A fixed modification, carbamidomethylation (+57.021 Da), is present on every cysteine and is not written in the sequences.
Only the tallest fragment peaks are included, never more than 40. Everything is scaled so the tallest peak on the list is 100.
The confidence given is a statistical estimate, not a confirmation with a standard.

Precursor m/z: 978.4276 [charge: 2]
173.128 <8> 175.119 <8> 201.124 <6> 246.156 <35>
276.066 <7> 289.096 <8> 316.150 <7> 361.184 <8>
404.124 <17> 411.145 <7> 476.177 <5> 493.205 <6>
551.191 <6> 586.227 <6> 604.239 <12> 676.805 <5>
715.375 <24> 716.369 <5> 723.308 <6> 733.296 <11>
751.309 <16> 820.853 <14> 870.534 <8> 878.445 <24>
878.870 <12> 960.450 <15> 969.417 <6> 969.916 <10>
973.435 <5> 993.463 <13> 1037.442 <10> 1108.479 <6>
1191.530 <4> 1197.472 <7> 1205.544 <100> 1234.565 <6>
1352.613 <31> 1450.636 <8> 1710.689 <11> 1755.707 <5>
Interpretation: TVDCQFPDDYPKEDAR (confident, 99%)
Elemental formula: C83H122N22O31S; Error: +2.0 ppm; Matched intensity: 80%; Bond coverage: 11 of 15; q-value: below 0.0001
Fragment matches: y10+ (1205.544); y2+ (246.156); y11+ (1352.613); y6+ (715.375); y7+ (878.445); internal-DCQ (404.124); b6+ (751.309); y13++ (820.853); y8+ (993.463); b5+ (604.239); b6-H2O+ (733.296); b14+ (1710.689); precursor-NH3++ (969.916); a2+ (173.128); y1+ (175.119); internal-CQ (289.096); y3+ (361.184); b3+ (316.150); internal-DC (276.066); b2+ (201.124); precursor-H2O++ (969.417); b5-H2O+ (586.227); internal-DCQF (551.191); a6+ (723.308); b4+ (476.177); y11++ (676.805)

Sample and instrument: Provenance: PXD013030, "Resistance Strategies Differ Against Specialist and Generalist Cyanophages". Conditions of this sample: organism: Synechococcus; treatment: cyanophage infection. The digestion used trypsin. These are HCD spectra acquired on Q Exactive.